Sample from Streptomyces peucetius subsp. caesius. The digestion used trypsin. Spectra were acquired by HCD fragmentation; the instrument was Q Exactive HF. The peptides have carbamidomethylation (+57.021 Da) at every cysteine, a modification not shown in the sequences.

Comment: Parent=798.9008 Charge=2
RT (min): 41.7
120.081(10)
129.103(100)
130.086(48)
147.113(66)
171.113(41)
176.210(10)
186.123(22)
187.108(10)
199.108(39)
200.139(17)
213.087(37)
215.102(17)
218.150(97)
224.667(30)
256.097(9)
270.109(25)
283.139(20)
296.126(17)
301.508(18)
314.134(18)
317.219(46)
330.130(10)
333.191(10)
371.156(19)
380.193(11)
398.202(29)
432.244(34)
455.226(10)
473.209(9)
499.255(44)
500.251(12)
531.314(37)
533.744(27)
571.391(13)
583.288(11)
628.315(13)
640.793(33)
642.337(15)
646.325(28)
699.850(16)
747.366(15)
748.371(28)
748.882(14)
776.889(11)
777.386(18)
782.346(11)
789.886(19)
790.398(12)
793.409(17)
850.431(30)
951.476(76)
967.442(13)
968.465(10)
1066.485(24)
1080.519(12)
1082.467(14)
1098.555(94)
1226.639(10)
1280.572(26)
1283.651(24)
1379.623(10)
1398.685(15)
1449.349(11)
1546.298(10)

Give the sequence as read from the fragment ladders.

For the precursor at m/z 798.9008 in charge state 2+, the neutral mass is 1595.787 Da.

Stepping through the y ions from the C-terminus, beginning from water plus a proton (19.018):
y1 147.113: +128.095 = K
y2 218.150: +71.037 = A
y3 317.219: +99.069 = V
y4 432.244: +115.025 = D
y5 531.314: +99.070 = V
y7 793.409: +262.095 = a mass that would fit D + F, or M + M
y8 850.431: +57.022 = G
y10 1098.555: +248.124 = a mass that would fit F + T
y11 1226.639: +128.084 = K
y12 1283.651: +57.012 = G
y13 1398.685: +115.034 = D
What is left from the last y ion to MH+: 198.11 = a mass that would fit P + T

b-ion series, N-terminus onward, starting at 1.007 (a proton):
b2 199.108: +198.101 = a mass that would fit P + T
b3 314.134: +115.026 = D
b4 371.156: +57.022 = G
b5 499.255: +128.099 = K
b6 646.325: +147.070 = F
b7 747.366: +101.041 = T
b(n) 1066.485: +319.119 = a stretch that the mass alone does not identify
b(n) 1280.572: +214.087 = a mass that would fit D + V
Beyond the last b ion, up to the whole peptide (MH+, less water): 298.21 = a stretch that the mass alone does not identify

From these steps alone: [198.101 Da]DGKFTG[262.095 Da]VDVAK.

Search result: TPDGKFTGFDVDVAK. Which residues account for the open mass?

198.101 = TP (calculated 198.100)
262.095 = FD (calculated 262.095)
Its calculated mass is 1595.783 Da, and the precursor gives 1595.787.

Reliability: 99%
Fragment matches: 147.113 (y(1) +K) | 218.150 (y(2) +A) | 317.219 (y(3) +V) | 432.244 (y(4) +D) | 531.314 (y(5) +V) | 793.409 (y(7) +FD) | 850.431 (y(8) +G) | 1098.555 (y(10) +FT) | 1226.639 (y(11) +K) | 1283.651 (y(12) +G) | 642.337 (y(12)²⁺) | 1398.685 (y(13) +D) | 699.850 (y(13)²⁺) | 748.371 (y(14)²⁺ +P) | 199.108 (b(2) +TP) | 314.134 (b(3) +D) | 371.156 (b(4) +G) | 499.255 (b(5) +K) | 646.325 (b(6) +F) | 747.366 (b(7) +T) | 1066.485 (b(10) +GFD) | 533.744 (b(10)²⁺) | 583.288 (b(11)²⁺ +V) | 1280.572 (b(12) +D) | 640.793 (b(12)²⁺) | 129.103 (y(1)-H2O) | 130.086 (y(1)-NH3) | 200.139 (y(2)-H2O) | 296.126 (b(3)-H2O) | 628.315 (b(6)-H2O) | 171.113 (a(2)) | 789.886 (precursor-H2O²⁺) | 186.123 (int GK) | 187.108 (int DV-CO) | 213.087 (int PD) | 215.102 (int DV) | 270.109 (int PDG) | 330.130 (int DVD) | 333.191 (int GKF) | 398.202 (int PDGK) | 120.081 (immonium F)